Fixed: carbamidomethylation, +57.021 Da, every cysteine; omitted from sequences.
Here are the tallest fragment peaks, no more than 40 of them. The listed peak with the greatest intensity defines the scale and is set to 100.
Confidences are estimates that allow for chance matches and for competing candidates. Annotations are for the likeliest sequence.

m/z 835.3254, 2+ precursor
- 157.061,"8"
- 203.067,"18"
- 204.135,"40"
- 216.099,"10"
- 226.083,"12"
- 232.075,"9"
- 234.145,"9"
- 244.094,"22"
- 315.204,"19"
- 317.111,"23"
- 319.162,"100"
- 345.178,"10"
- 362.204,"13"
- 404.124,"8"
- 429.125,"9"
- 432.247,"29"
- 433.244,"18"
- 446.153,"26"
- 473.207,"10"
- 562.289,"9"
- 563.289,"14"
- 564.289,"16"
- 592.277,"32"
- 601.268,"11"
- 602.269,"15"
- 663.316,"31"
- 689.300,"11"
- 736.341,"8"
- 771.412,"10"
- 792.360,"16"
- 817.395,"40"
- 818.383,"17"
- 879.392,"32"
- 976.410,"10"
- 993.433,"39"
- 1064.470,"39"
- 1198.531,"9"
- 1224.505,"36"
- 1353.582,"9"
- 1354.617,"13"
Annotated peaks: 204.135 y2 +GK, 319.162 y3 +N[Deamidated], 432.247 y4 +I, 592.277 y5 +C, 663.316 y6 +A, 792.360 y7 +E, 879.392 y8 +S, 993.433 y9 +N, 1064.470 y10 +A, 1224.505 y11 +C, 203.067 b2 +SD, 317.111 b3 +N, 446.153 b4 +E, 976.410 y9-NH3, 429.125 b4-NH3, 216.099 internal-NE-CO, 226.083 internal-NE-H2O, 232.075 internal-CA, 244.094 internal-NE, 404.124 internal-NEC
Match: SDNECANSEACIN[Deamidated]GK, 99%
Elemental formula: C62H100N20O30S2; Monoisotopic mass: 1668.6356 Da; Mass error: +0.4 ppm; From protein: Dumpy (692894, A0A8R2QU45); Protein positions: 6554-6568; Observed mass: 1668.636 Da

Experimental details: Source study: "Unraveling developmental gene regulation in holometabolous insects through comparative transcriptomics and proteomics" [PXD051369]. Sample source (organism): Bombyx mori. The sample: material: whole animal; time: pupa, day 3 post-pupation; stage: pupa. Proteolytic enzyme: trypsin. Mass spectrometer Orbitrap Exploris 480, fragmentation HCD.